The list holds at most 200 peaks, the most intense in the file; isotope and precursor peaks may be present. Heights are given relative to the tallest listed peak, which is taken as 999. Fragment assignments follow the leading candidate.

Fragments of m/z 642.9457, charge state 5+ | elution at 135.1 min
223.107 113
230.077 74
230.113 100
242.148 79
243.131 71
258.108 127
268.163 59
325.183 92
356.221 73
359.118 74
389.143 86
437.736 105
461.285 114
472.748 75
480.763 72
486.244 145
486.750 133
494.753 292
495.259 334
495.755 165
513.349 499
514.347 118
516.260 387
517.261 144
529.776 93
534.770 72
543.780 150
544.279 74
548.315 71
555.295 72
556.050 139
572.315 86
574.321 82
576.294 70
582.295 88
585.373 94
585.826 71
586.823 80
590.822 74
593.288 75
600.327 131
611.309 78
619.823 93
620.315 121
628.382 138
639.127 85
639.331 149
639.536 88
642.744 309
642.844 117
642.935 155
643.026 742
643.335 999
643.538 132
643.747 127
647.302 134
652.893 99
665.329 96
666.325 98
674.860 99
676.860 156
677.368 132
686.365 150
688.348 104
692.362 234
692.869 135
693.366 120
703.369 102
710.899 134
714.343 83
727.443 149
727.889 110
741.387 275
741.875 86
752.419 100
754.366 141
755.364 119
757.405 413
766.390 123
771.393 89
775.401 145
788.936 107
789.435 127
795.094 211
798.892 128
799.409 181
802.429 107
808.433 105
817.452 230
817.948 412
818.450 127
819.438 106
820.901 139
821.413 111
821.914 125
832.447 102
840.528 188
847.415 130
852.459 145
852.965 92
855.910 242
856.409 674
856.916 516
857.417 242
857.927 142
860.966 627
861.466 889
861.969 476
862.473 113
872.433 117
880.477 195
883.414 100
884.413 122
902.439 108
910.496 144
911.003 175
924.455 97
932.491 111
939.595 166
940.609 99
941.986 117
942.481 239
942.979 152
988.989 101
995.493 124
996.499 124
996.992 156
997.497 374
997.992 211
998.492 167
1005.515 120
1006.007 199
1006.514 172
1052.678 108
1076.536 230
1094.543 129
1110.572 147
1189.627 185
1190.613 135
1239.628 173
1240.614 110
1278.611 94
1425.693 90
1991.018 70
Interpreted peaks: y4 (513.349), y5 +D (628.382), y6 +V (727.443), y7 +L (840.528), y8 +V (939.595), y9 +L (1052.678), y14++ (788.936), y15++ +G (817.452), y16++ +S (860.966), y16+++ (574.321), y17++ +V (910.496), b4 (389.143), b9++ (486.244), b12 +GYS (1278.611), y16-NH3++ (852.459), parent-H2O^5 (639.331), parent-NH3^5 (639.536), internal ADA (258.108), b9++ M+1 (486.750), y14++ M+1 (789.435), y15++ M+1 (817.948), y15++ M+2 (818.450), y16-NH3++ M+1 (852.965), y16++ M+1 (861.466), y16++ M+2 (861.969), y16++ M+3 (862.473), y17++ M+1 (911.003)
Ranked matches:
1) AMADALLERGYSLVSGGTDNHLVLVDLRPK | 90%
Modified residues: none
Chemical formula: C140H232N40O44S
Theoretical neutral mass: 3209.6867 Da
Precursor mass error: +1.7 ppm
Bond coverage: 13 of 29
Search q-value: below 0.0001
From protein: Serine hydroxymethyltransferase, mitochondrial (SHMT2, P34897)
Position in protein: 360-389
Residues whose order the peaks leave open: A1-D4, A5-R9, G10-S12, G17-H21, L27-K30

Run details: The study's record names Homo sapiens and Mus musculus. The protease used was trypsin. MS instrument: Q Exactive.